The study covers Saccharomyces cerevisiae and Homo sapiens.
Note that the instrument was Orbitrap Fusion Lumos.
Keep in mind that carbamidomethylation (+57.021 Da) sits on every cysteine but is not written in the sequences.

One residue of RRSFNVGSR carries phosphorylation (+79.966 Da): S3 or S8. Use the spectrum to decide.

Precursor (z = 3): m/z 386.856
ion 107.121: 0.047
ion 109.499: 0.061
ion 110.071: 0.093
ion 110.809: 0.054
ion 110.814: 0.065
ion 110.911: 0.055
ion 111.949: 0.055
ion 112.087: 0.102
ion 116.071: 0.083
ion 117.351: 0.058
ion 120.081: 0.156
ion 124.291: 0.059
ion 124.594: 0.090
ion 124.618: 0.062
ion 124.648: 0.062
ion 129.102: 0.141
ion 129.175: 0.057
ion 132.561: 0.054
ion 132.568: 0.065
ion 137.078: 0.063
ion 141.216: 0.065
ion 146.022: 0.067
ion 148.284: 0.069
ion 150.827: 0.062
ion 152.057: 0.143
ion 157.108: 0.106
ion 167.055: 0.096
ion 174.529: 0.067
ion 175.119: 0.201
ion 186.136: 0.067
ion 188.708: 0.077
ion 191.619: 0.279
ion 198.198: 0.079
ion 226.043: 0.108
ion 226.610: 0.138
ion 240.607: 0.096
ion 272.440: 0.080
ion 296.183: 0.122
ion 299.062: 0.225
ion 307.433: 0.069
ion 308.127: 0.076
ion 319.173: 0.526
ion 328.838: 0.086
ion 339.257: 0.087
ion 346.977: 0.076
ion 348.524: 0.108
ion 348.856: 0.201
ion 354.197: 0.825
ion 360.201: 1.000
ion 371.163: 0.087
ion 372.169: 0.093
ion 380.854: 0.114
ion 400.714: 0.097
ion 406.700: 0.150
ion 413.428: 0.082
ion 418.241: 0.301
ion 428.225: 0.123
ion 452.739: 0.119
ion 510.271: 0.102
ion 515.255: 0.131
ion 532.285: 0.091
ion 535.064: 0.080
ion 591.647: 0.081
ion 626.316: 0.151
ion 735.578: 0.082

The peptide is RRS[+79.9663]FNVGSR; the site is S3. y3 at 319.173, y4 at 418.241 and y5 at 532.285 can be matched with the modification on S3, but not with it on S8.

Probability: 99%
Peaks accounted for:
y1: 175.119
y3: 319.173
y4: 418.241
y5: 532.285
b2++: 157.108
b3++: 240.607
b5++: 371.163
y5-NH3: 515.255
y8-H3PO4++: 452.739
b2-NH3: 296.183
b3-H3PO4++: 191.619
parent-H3PO4+++: 354.197
parent-H2O+++: 380.854
immonium R-NH3: 112.087
immonium F: 120.081